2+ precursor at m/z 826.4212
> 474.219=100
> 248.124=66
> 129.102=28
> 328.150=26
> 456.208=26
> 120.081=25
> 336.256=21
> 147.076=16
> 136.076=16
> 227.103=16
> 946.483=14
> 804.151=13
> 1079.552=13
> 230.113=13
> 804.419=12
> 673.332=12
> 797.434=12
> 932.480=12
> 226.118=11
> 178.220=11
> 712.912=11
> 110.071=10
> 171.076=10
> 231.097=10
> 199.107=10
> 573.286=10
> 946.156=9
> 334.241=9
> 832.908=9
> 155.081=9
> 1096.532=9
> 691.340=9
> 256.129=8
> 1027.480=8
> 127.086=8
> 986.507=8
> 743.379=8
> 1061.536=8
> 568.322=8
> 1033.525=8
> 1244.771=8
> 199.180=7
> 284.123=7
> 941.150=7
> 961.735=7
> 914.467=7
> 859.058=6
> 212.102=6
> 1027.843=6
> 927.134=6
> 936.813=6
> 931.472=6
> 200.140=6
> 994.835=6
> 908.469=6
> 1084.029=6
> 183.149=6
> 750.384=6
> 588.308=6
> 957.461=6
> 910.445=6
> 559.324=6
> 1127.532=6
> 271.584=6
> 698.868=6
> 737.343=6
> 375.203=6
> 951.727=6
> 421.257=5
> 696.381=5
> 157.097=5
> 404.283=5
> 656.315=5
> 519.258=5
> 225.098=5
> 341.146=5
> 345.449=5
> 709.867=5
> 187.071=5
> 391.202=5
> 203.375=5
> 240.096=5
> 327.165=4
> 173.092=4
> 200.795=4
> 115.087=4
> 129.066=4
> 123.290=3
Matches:
1. TATFAQALQFVPETQ (confidence 0.99)
Calculated monoisotopic mass: 1650.8253 Da
Explained intensity: 43%
Bonds covered: 8 of 14
Taxon: Homo sapiens
Precursor neutral mass: 1650.828 Da
Order taken from the database: T1-A2, T3-A7, P12-E13
Marked peaks: 120.081 immonium F, 129.066 y1-H2O, 147.076 y1, 155.081 b2-H2O, 173.092 b2, 230.113 y2-H2O, 231.097 y2-NH3, 248.124 y2, 256.129 b3-H2O, 328.150 int PET, 375.203 int QFV, 456.208 y4-H2O, 474.219 y4, 573.286 y5, 673.332 b7-H2O, 691.340 b7, 804.419 b8, 914.467 b9-H2O, 932.480 b9, 1061.536 b10-H2O, 1079.552 b10

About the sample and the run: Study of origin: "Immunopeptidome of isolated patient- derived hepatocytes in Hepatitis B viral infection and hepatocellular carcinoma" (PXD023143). Sampled organism(s): Homo sapiens. The sample: extract: HLA-I bound peptides (immunoprecipitation). A protease was not used on the sample before the peptides were measured. MS instrument: Orbitrap Fusion Lumos | fragmentation: HCD.